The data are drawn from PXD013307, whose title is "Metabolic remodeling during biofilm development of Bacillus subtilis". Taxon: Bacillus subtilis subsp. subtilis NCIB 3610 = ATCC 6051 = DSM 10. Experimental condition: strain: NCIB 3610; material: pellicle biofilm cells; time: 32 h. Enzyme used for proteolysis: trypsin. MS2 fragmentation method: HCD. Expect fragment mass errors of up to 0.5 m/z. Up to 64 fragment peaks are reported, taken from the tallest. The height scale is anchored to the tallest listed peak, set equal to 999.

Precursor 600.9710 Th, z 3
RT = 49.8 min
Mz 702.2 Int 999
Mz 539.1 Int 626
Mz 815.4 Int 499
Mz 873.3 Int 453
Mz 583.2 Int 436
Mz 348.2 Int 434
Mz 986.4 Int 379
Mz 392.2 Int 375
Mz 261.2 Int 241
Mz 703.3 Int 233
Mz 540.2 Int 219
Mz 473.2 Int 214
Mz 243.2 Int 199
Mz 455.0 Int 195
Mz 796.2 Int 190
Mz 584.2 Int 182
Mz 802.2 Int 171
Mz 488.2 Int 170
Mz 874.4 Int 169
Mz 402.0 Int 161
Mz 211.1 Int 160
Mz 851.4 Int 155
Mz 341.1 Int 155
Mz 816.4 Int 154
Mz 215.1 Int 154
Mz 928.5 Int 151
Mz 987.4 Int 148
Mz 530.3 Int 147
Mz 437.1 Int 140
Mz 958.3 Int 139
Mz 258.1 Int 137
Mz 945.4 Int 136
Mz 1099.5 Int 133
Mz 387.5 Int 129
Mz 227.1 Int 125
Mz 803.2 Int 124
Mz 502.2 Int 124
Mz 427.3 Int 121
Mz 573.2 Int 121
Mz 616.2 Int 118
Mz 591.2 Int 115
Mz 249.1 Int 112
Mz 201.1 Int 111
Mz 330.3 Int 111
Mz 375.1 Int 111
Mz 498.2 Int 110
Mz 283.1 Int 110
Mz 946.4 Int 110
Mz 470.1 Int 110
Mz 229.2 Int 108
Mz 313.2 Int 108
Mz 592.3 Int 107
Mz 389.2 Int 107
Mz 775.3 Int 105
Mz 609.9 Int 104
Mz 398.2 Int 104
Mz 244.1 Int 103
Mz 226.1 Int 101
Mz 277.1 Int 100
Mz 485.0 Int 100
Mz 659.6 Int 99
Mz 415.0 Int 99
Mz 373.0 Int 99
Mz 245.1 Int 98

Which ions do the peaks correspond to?
* 258.1 = b2
* 375.1 = y3-NH3
* 392.2 = y3
* 437.1 = b9 2+
* 539.1 = y4
* 540.2 = y4 iso1
* 616.2 = b6
* 702.2 = y5
* 703.3 = y5 iso1
* 802.2 = b8
* 815.4 = y6
* 816.4 = y6 iso1
* 873.3 = b9
* 874.4 = b9 iso1
* 928.5 = y7
* 986.4 = b10
* 987.4 = b10 iso1
* 1099.5 = b11

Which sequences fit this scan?
KEGSTLGEALLYFGC(+57.02)R
Assignment confidence: 0.99
Next best: -

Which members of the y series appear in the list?
y3, y4, y5, y6 and y7.